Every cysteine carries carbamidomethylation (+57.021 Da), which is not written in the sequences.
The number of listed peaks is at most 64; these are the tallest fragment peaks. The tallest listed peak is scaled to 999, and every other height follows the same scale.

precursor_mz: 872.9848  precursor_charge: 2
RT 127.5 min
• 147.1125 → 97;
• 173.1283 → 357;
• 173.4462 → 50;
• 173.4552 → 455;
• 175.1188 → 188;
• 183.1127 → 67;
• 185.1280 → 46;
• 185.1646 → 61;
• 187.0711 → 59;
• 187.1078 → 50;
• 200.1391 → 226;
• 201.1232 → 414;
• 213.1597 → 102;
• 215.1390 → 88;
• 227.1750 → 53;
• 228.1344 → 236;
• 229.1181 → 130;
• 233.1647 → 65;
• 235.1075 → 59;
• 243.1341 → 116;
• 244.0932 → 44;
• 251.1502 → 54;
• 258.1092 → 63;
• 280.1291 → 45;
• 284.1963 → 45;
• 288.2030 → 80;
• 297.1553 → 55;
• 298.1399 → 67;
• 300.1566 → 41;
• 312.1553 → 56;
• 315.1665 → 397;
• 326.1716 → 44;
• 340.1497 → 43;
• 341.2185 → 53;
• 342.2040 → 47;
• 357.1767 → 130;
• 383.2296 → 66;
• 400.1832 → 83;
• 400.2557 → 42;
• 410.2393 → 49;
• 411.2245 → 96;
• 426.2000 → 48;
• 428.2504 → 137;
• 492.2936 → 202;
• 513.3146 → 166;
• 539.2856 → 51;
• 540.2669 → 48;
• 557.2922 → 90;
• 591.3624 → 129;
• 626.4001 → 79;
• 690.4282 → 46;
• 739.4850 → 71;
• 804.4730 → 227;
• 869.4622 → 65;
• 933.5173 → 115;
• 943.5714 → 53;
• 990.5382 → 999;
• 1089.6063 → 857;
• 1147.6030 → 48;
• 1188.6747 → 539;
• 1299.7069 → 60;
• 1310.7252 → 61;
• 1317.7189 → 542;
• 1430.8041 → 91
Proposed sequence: SLNIEVVGENVVGFLR
Confidence: 99%
Modified residues: none | Elemental formula: C78H129N21O24 | Monoisotopic mass: 1743.9519 Da | Error: +1.8 ppm | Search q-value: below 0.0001 | Protein: Autotransporter beta-domain protein (HMPREF0397_0697, D5RBW2) | Position in protein: 624-639 | Species: Fusobacterium nucleatum | Measured neutral mass: 1743.955 Da | Residues whose order the peaks leave open: S1-L2, G13-F14
Interpreted peaks: {"a2": 173.1283, "y1": 175.1188, "b2-H2O": 183.1127, "int. GE": 187.0711, "int. LN-CO": 200.1391, "b2": 201.1232, "int. IE-CO": 215.1390, "int. LN": 228.1344, "int. EV": 229.1181, "int. IE": 243.1341, "int. EN": 244.0932, "y2": 288.2030, "b3-H2O": 297.1553, "b3-NH3": 298.1399, "b3": 315.1665, "int. LNI": 341.2185, "int. IEV": 342.2040, "int. NIE": 357.1767, "int. VGEN": 400.1832, "a4": 400.2557, "b4-H2O": 410.2393, "b4-NH3": 411.2245, "b4": 428.2504, "y4": 492.2936, "b5-H2O": 539.2856, "b5-NH3": 540.2669, "b5": 557.2922, "y5": 591.3624, "y6": 690.4282, "y7": 804.4730, "y8": 933.5173, "y9": 990.5382, "y10": 1089.6063, "y11": 1188.6747, "y12-H2O": 1299.7069, "y12": 1317.7189, "y13": 1430.8041}

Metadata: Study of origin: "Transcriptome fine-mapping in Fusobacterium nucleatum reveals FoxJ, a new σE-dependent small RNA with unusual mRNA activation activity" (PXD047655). Species of origin: Fusobacterium nucleatum subsp. nucleatum ATCC 23726. Recorded for this sample: strain: ATCC 23726; material: cells; genome: NZ_CP028109.1. The protein sample was treated with trypsin for digestion. Instrument and fragmentation method: Orbitrap Fusion, HCD.